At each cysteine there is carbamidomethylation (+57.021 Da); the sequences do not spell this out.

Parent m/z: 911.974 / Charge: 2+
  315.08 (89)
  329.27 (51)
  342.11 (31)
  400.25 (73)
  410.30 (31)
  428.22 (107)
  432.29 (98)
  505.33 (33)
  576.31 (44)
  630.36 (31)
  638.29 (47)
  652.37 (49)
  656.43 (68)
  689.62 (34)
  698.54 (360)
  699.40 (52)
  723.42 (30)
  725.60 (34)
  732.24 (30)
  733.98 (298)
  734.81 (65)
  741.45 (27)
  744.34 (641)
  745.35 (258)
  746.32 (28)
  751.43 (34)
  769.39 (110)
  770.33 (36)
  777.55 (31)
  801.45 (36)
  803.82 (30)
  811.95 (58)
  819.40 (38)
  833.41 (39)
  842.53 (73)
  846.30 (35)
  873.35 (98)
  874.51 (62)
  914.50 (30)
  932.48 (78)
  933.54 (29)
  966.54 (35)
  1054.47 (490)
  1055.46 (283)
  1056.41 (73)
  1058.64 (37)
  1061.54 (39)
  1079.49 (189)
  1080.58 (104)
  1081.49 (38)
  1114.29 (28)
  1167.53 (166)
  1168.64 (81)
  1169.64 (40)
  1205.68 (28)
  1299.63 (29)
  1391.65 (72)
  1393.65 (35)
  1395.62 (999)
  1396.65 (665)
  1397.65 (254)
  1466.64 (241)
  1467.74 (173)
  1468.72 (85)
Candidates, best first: {"ISGVAPMLYFPTNPTSK": 0.99}
Elemental formula: C84H131N19O24S | Theoretical neutral mass: 1821.9335 Da | From protein: Uncharacterized protein (TCDM_07495, V5DAE9) | Residues: 17-33 | Specificity: one end was not made by the enzyme
Matched peaks:
  315.08 (89) (?)
  329.27 (51) (a(4))
  342.11 (31) (?)
  400.25 (73) (a(5))
  410.30 (31) (b(5)-H2O)
  428.22 (107) (b(5))
  432.29 (98) (y(4))
  505.33 (33) (?)
  576.31 (44) (?)
  630.36 (31) (?)
  638.29 (47) (b(7)-H2O)
  652.37 (49) (?)
  656.43 (68) (b(7))
  689.62 (34) (?)
  698.54 (360) (y(12)++)
  699.40 (52) (?)
  723.42 (30) (?)
  725.60 (34) (?)
  732.24 (30) (?)
  733.98 (298) (y(13)++)
  734.81 (65) (?)
  741.45 (27) (a(8))
  744.34 (641) (y(7))
  745.35 (258) (y(7) isotope)
  746.32 (28) (?)
  751.43 (34) (b(8)-H2O)
  769.39 (110) (b(8))
  770.33 (36) (b(8) isotope)
  777.55 (31) (?)
  801.45 (36) (?)
  803.82 (30) (?)
  811.95 (58) (y(15)++)
  819.40 (38) (?)
  833.41 (39) (?)
  842.53 (73) (?)
  846.30 (35) (?)
  873.35 (98) (y(8)-H2O)
  874.51 (62) (y(8)-H2O isotope)
  914.50 (30) (b(9)-H2O)
  932.48 (78) (b(9))
  933.54 (29) (b(9) isotope)
  966.54 (35) (?)
  1054.47 (490) (y(9))
  1055.46 (283) (y(9) isotope)
  1056.41 (73) (?)
  1058.64 (37) (?)
  1061.54 (39) (b(10)-H2O)
  1079.49 (189) (b(10))
  1080.58 (104) (b(10) isotope)
  1081.49 (38) (?)
  1114.29 (28) (?)
  1167.53 (166) (y(10))
  1168.64 (81) (y(10) isotope)
  1169.64 (40) (?)
  1205.68 (28) (?)
  1299.63 (29) (?)
  1391.65 (72) (b(13))
  1393.65 (35) (?)
  1395.62 (999) (y(12))
  1396.65 (665) (y(12) isotope)
  1397.65 (254) (?)
  1466.64 (241) (y(13))
  1467.74 (173) (y(13) isotope)
  1468.72 (85) (?)

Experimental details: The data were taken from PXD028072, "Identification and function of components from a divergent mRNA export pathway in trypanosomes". The origin of the sample is Trypanosoma cruzi Dm28c. The study looks for protein interactors of the mRNA export factors TcSub2 and TceIF4AIII in Trypanosoma cruzi, to find new parts of the trypanosome mRNA maturation and export machinery. Each bait purification is paired with a wild-type control purification. Recorded for this sample: strain: Dm28c; genotype: wild type. Protease: trypsin. The mass spectrometer was LTQ Orbitrap XL ETD. Fragment masses are of low resolution, good to about 0.5 m/z.